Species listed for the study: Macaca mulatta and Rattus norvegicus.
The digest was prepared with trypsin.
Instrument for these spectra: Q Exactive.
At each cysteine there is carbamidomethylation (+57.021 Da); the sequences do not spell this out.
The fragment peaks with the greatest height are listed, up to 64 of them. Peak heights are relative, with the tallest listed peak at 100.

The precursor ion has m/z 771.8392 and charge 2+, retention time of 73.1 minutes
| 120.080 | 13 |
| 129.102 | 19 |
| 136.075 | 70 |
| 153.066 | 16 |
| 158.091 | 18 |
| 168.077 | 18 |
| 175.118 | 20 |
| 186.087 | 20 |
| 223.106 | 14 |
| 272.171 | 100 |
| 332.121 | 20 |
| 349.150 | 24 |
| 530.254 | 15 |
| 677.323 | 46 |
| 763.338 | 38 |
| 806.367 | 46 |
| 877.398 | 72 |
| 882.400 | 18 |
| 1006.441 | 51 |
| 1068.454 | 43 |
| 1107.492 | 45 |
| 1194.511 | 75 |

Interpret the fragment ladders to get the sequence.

Converting the precursor at m/z 771.8392 (2+) to neutral mass gives 1541.664 Da.

y series, read from the C-terminus, starting from water plus a proton (19.018):
y1 175.118: +156.100 = R
y2 272.171: +97.053 = P
y4 530.254: +258.083 = maybe E + E
y5 677.323: +147.069 = F
y6 806.367: +129.044 = E
y7 877.398: +71.031 = A
y8 1006.441: +129.043 = E
y9 1107.492: +101.051 = T
y10 1194.511: +87.019 = S
Delta mass, final y ion to intact peptide (MH+): 348.16 = a gap, left open

b series (read from the N-terminus; start 1.007, a proton):
b2 186.087: +185.080 = a gap that may be A + N, or G + Q (this step gives no order)
b3 349.150: +163.063 = Y

Partial sequence: [gap 185.080]YSTEAEF[gap 258.083]PR.

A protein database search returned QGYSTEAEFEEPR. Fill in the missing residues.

185.080: QG, 185.080 by calculation
258.083: EE, 258.085 by calculation
Calculated mass 1541.663 Da; observed 1541.664 Da.

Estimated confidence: 0.99
Peak labels:
120.080 F immonium
136.075 Y immonium
158.091 a2
168.077 b2-H2O
175.118 y1
186.087 b2
272.171 y2
332.121 b3-NH3
349.150 b3
530.254 y4
677.323 y5
806.367 y6
877.398 y7
1006.441 y8
1107.492 y9
1194.511 y10